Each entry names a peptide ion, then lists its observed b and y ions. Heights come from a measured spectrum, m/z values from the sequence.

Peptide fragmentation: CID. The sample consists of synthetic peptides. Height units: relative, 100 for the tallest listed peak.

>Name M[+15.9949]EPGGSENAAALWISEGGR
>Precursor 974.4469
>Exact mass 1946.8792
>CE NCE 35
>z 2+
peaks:
277.09   1 [b2]
289.16   2 [y3]
374.14   1 [b3]
418.20   2 [y4]
431.16   1 [b4]
488.18   1 [b5]
505.24   17 [y5]
575.21   1 [b6]
618.32   17 [y6]
622.82   1 [y12 2+]
687.34   1 [y13 2+]
704.26   1 [b7]
730.86   1 [y14 2+]
759.37   1 [y15 2+]
787.88   1 [y16 2+]
804.40   31 [y7]
818.30   2 [b8]
836.41   100 [y17 2+]
889.34   4 [b9]
900.93   1 [y18 2+]
917.48   15 [y8]
960.37   4 [b10]
988.52   14 [y9]
1031.41   6 [b11]
1059.56   12 [y10]
1130.60   6 [y11]
1144.49   13 [b12]
1244.64   5 [y12]
1330.57   8 [b13]
1373.68   4 [y13]
1443.66   11 [b14]
1460.71   3 [y14]
1517.73   2 [y15]
1530.69   1 [b15]
1574.76   1 [y16]
1659.73   2 [b16]
1671.81   6 [y17]
1716.75   1 [b17]
1773.77   1 [b18]
1800.85   1 [y18]

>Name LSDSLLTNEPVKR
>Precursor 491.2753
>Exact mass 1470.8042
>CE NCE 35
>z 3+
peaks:
152.11   1 [y2 2+]
175.12   1 [y1]
201.12   8 [b2]
250.17   1 [y4 2+]
303.21   1 [y2]
316.15   2 [b3]
371.71   2 [y6 2+]
402.28   1 [y3]
403.18   3 [b4]
422.24   8 [y7 2+]
478.78   29 [y8 2+]
499.34   1 [y4]
516.27   4 [b5]
535.32   10 [y9 2+]
578.84   19 [y10 2+]
628.38   3 [y5]
629.35   3 [b6]
636.35   100 [y11 2+]
679.87   65 [y12 2+]
730.40   1 [b7]
742.42   1 [y6]
843.47   1 [y7]
844.44   1 [b8]
973.48   1 [b9]

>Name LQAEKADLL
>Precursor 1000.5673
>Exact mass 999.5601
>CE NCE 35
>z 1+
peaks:
313.19   2 [b3]
360.21   1 [y3]
431.25   1 [y4]
442.23   9 [b4]
559.34   11 [y5]
570.32   7 [b5]
641.36   23 [b6]
688.39   7 [y6]
756.39   41 [b7]
759.42   15 [y7]
869.47   100 [b8]
887.48   4 [y8]

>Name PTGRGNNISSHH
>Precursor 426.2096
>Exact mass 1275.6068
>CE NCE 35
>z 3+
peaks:
147.07   1 [y2 2+]
156.08   38 [y1]
199.11   8 [b2]
234.10   8 [y4 2+]
235.13   3 [b5 2+]
256.13   1 [b3]
290.65   8 [y5 2+]
347.67   36 [y6 2+]
349.17   30 [b7 2+]
380.17   29 [y3]
404.69   29 [y7 2+]
405.71   60 [b8 2+]
412.23   21 [b4]
449.23   5 [b9 2+]
467.20   83 [y4]
469.25   4 [b5]
492.75   7 [b10 2+]
511.25   6 [y9 2+]
561.28   100 [b11 2+]
580.28   13 [y5]
583.29   2 [b6]
590.28   80 [y11 2+]
694.33   47 [y6]
697.34   8 [b7]
808.37   1 [y7]
810.42   1 [b8]
984.49   2 [b10]

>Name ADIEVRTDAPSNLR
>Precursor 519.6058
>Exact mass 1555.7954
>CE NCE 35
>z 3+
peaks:
175.12   2 [y1]
187.07   9 [b2]
245.14   1 [y4 2+]
288.20   2 [y2]
293.67   58 [y5 2+]
300.16   11 [b3]
329.19   12 [y6 2+]
342.69   5 [b6 2+]
386.70   1 [y7 2+]
393.21   6 [b7 2+]
402.25   4 [y3]
429.20   14 [b4]
437.22   5 [y8 2+]
450.72   16 [b8 2+]
486.24   36 [b9 2+]
489.28   12 [y4]
515.28   2 [y9 2+]
528.27   3 [b5]
534.77   3 [b10 2+]
564.81   58 [y10 2+]
578.29   2 [b11 2+]
586.33   69 [y5]
629.33   85 [y11 2+]
635.31   1 [b12 2+]
657.37   17 [y6]
684.37   3 [b6]
685.87   100 [y12 2+]
691.85   1 [b13 2+]
743.39   17 [y13 2+]
772.39   2 [y7]
785.42   3 [b7]
873.44   4 [y8]
900.44   6 [b8]
971.48   19 [b9]

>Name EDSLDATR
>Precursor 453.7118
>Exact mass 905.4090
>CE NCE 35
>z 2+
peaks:
175.12   21 [y1]
245.08   5 [b2]
276.17   41 [y2]
288.16   18 [y5 2+]
331.68   15 [y6 2+]
332.11   15 [b3]
347.20   60 [y3]
389.19   10 [y7 2+]
462.23   100 [y4]
560.22   4 [b5]
575.31   16 [y5]
631.26   1 [b6]
662.35   18 [y6]
732.30   5 [b7]
777.37   4 [y7]

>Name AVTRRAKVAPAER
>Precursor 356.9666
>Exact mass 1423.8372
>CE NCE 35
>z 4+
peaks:
171.11   2 [b2]
175.12   10 [y1]
214.63   1 [b4 2+]
236.63   69 [y4 2+]
257.49   1 [y7 3+]
261.84   2 [b7 3+]
272.15   5 [y5 2+]
272.16   5 [b3]
281.17   1 [y8 3+]
292.68   3 [b5 2+]
294.86   5 [b8 3+]
304.16   23 [y2]
318.54   29 [b9 3+]
321.68   3 [y6 2+]
328.20   4 [b6 2+]
333.20   5 [y9 3+]
350.89   40 [b10 3+]
374.57   25 [b11 3+]
375.20   48 [y3]
385.24   2 [y10 3+]
392.25   17 [b7 2+]
417.58   7 [b12 3+]
418.92   6 [y11 3+]
421.25   2 [y8 2+]
441.79   12 [b8 2+]
451.94   2 [y12 3+]
472.25   41 [y4]
477.30   100 [b9 2+]
499.30   1 [y9 2+]
525.83   1 [b10 2+]
543.29   1 [y5]
561.35   2 [b11 2+]
577.35   1 [y10 2+]
642.36   1 [y6]
783.49   1 [b7]

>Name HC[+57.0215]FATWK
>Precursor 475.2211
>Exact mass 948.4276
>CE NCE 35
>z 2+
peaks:
147.11   8 [y1]
253.14   3 [y4 2+]
298.10   41 [b2]
309.13   1 [b5 2+]
333.19   18 [y2]
402.17   1 [b6 2+]
406.69   4 [y6 2+]
434.24   9 [y3]
445.17   4 [b3]
505.28   8 [y4]
516.20   9 [b4]
617.25   21 [b5]
652.35   70 [y5]
803.33   33 [b6]
812.38   100 [y6]

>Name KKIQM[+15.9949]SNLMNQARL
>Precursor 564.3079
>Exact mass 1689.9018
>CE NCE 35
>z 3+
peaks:
180.12   1 [y3 2+]
244.15   1 [y4 2+]
257.20   1 [b2]
288.20   3 [y2]
301.17   2 [y5 2+]
323.19   1 [b5 2+]
359.24   9 [y3]
366.69   5 [y6 2+]
366.71   5 [b6 2+]
370.28   2 [b3]
423.24   7 [y7 2+]
423.73   7 [b7 2+]
480.26   17 [y8 2+]
480.27   17 [b8 2+]
487.30   14 [y4]
498.34   11 [b4]
523.77   4 [y9 2+]
545.79   100 [b9 2+]
597.29   1 [y10 2+]
601.34   51 [y5]
602.81   17 [b10 2+]
645.38   2 [b5]
661.32   3 [y11 2+]
666.84   5 [b11 2+]
702.36   3 [b12 2+]
732.38   32 [y6]
732.41   32 [b6]
780.41   26 [b13 2+]
781.91   23 [y13 2+]
845.47   6 [y7]
846.45   6 [b7]
959.51   4 [y8]
959.53   4 [b8]
1046.54   1 [y9]
1090.57   1 [b9]
1193.58   1 [y10]
1204.62   1 [b10]

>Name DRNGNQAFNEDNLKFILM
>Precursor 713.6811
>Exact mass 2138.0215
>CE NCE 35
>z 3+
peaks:
222.10   1 [b4 2+]
263.14   8 [y2]
272.14   1 [b2]
279.12   1 [b5 2+]
326.20   1 [y5 2+]
343.15   1 [b6 2+]
376.23   1 [y3]
378.67   1 [b7 2+]
386.18   1 [b3]
443.20   1 [b4]
452.21   2 [b8 2+]
497.28   1 [y8 2+]
509.23   1 [b9 2+]
523.29   2 [y4]
557.24   2 [b5]
561.80   1 [y9 2+]
573.75   3 [b10 2+]
618.82   1 [y10 2+]
631.26   5 [b11 2+]
651.39   5 [y5]
685.30   7 [b6]
688.28   2 [b12 2+]
727.87   1 [y12 2+]
744.83   9 [b13 2+]
756.34   1 [b7]
764.47   1 [y6]
808.87   7 [b14 2+]
848.92   1 [y14 2+]
877.43   1 [y15 2+]
878.52   1 [y7]
882.41   20 [b15 2+]
903.41   4 [b8]
934.45   1 [y16 2+]
938.95   100 [b16 2+]
993.54   1 [y8]
995.49   76 [b17 2+]
1012.50   1 [y17 2+]
1017.45   1 [b9]
1122.59   1 [y9]
1146.49   1 [b10]
1236.63   1 [y10]
1261.52   1 [b11]
1375.56   1 [b12]
1383.70   1 [y11]
1454.73   1 [y12]
1488.65   1 [b13]

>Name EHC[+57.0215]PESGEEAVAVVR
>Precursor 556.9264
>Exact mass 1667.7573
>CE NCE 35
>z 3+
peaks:
175.12   2 [y1]
187.13   1 [y3 2+]
214.07   1 [b3 2+]
267.11   1 [b2]
272.18   4 [y5 2+]
274.19   17 [y2]
307.70   2 [y6 2+]
327.12   1 [b5 2+]
370.64   1 [b6 2+]
372.22   3 [y7 2+]
373.26   48 [y3]
399.15   1 [b7 2+]
436.75   1 [y8 2+]
444.29   90 [y4]
463.67   13 [b8 2+]
465.26   2 [y9 2+]
508.77   3 [y10 2+]
524.19   2 [b4]
528.19   33 [b9 2+]
543.36   49 [y5]
563.71   12 [b10 2+]
573.29   1 [y11 2+]
613.24   100 [b11 2+]
614.40   28 [y6]
621.82   1 [y12 2+]
648.76   63 [b12 2+]
653.23   5 [b5]
698.30   25 [b13 2+]
701.84   1 [y13 2+]
740.27   3 [b6]
743.44   11 [y7]
747.83   11 [b14 2+]
770.36   1 [y14 2+]
797.29   3 [b7]
872.48   1 [y8]
926.33   6 [b8]
929.51   1 [y9]
1016.54   1 [y10]
1055.37   2 [b9]
1126.41   6 [b10]
1225.48   1 [b11]
1296.52   1 [b12]

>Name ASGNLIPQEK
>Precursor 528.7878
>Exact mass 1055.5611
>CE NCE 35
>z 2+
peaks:
159.08   1 [b2]
216.10   1 [b3]
276.16   1 [y2]
330.14   2 [b4]
364.22   1 [y6 2+]
404.21   1 [y3]
421.24   1 [y7 2+]
443.22   12 [b5]
493.27   4 [y9 2+]
501.27   100 [y4]
556.31   33 [b6]
614.35   34 [y5]
653.36   1 [b7]
727.43   7 [y6]
781.42   1 [b8]
841.48   2 [y7]
898.50   5 [y8]
910.46   2 [b9]
985.53   1 [y9]